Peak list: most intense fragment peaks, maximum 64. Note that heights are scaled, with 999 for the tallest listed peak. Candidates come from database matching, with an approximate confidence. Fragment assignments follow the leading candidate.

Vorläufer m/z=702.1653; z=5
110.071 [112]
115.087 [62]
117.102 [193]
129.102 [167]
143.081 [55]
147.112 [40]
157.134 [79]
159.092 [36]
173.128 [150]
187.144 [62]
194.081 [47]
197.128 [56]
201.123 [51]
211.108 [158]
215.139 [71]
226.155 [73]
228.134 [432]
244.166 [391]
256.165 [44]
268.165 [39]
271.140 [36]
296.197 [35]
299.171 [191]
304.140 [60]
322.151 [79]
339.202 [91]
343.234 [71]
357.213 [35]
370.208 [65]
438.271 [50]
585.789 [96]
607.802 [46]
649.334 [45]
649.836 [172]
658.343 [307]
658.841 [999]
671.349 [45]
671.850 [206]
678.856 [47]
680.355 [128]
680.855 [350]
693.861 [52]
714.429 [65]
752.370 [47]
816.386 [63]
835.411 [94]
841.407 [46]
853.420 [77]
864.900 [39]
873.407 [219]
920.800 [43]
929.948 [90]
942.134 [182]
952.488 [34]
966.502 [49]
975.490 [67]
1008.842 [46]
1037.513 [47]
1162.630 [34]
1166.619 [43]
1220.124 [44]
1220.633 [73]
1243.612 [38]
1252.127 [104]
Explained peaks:
147.112,y1 +K
244.166,y2 +P
343.234,y3 +V
714.429,y6 +GWK
1162.630,y10
678.856,y12^2 +GH
816.386,y14^2 +C[Carbamidomethyl]D
873.407,y15^2 +N
929.948,y16^2 +L
1252.127,y22^2
942.134,y25^3 +PSH
1008.842,y27^3 +TV
228.134,b2 +VQ
299.171,b3 +A
370.208,b4 +A
129.102,y1-H2O
226.155,y2-H2O
841.407,y15-CH4SO^2
864.900,y15-NH3^2
1220.124,y22-CH4SO^2
1243.612,y22-NH3^2
211.108,b2-NH3
256.165,internal AAL
271.140,internal QAA
304.140,internal PSH-H2O
322.151,internal PSH
357.213,internal AALT
110.071,Imm-H
159.092,Imm-W
1220.633,y22-CH4SO^2 13C
Sequence: VQAALTVPSHPYGITLLNC[Carbamidomethyl]DGHSM[Oxidation]TLGWKVPK 90%
PTMs: carbamidomethylation on C19 and oxidation on M24 | Explained intensity: 44% | Bonds covered: 15 of 31 | Organism: Homo sapiens | Neutral mass: 3505.790 Da

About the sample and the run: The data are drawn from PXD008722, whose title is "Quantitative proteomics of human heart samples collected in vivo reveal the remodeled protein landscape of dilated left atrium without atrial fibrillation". Biological source: Homo sapiens. Sample conditions: material: right atrium biopsy; clinical group: mitral valve regurgitation; fraction: 6. Proteins were subjected to digestion with trypsin. Spectra from Q Exactive, fragmentation method HCD.